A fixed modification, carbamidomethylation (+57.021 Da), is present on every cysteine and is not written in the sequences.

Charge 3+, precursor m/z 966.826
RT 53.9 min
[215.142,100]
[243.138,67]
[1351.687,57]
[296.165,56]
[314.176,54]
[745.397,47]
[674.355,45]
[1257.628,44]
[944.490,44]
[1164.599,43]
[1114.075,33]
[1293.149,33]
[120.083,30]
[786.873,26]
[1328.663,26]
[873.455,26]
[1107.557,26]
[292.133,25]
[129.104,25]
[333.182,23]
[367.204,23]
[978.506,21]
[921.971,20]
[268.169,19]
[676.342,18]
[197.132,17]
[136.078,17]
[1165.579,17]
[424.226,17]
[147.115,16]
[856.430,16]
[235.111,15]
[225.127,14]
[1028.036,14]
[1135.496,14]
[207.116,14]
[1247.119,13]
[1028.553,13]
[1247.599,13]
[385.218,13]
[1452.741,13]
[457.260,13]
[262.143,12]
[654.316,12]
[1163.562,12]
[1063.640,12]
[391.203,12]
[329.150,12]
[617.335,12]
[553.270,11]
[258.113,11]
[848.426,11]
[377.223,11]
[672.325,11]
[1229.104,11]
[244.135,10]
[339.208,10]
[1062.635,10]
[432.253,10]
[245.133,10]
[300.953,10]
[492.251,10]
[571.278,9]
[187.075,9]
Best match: ELAAGETGDVIFDKTPFYAQAGGQVADK (near certain)
Calculated monoisotopic mass: 2897.4083 Da; Share of listed intensity explained: 83%; Backbone bonds with an ion: 22 of 27; Source protein: Alanine--tRNA ligase (alaS, A0A1D2KAI1); Position in protein: 487-514; Taxon: Brochothrix thermosphacta; Measured neutral mass: 2897.456 Da; Stretches of unproven order: E1-L2, G8-D9, D13-K14, P16-F17, G23-Q24
Annotated peaks: 147.115 y1 | 262.143 y2 | 333.182 y3 | 432.253 y4 | 617.335 y6 | 674.355 y7 | 745.397 y8 | 873.455 y9 | 944.490 y10 | 1107.557 y11 | 1351.687 y13 | 676.342 y13++ | 1452.741 y14 | 848.426 y16++ | 921.971 y17++ | 978.506 y18++ | 1028.036 y19++ | 1114.075 y21++ | 1164.599 y22++ | 1229.104 y23++ | 1257.628 y24++ | 1293.149 y25++ | 1328.663 y26++ | 243.138 b2 | 314.176 b3 | 385.218 b4 | 571.278 b6 | 672.325 b7 | 129.104 y1-H2O | 244.135 y2-H2O | 856.430 y9-NH3 | 225.127 b2-H2O | 296.165 b3-H2O | 367.204 b4-H2O | 424.226 b5-H2O | 553.270 b6-H2O | 654.316 b7-H2O | 215.142 a2 | 187.075 int(GE) | 207.116 int(YA-CO) | 235.111 int(YA) | 245.133 int(PF) | 258.113 int(AGE) | 329.150 int(AAGE) | 391.203 int(FDK) | 492.251 int(FDKT) | 120.083 F immonium | 136.078 Y immonium

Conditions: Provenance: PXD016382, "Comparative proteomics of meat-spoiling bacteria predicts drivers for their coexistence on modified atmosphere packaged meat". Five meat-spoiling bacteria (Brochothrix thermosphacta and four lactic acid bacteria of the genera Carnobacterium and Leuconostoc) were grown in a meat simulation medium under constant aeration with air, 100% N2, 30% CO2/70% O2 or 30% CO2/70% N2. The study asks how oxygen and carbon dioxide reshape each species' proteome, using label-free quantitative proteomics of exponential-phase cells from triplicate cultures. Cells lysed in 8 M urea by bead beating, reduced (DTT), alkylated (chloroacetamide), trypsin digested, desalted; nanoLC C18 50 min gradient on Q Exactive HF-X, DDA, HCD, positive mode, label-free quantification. Sample details: material: bacterial cells; medium: meat simulation medium; time: exponential growth phase. Proteins were digested with trypsin. Tandem mass spectra were obtained on Q Exactive HF-X by means of HCD fragmentation.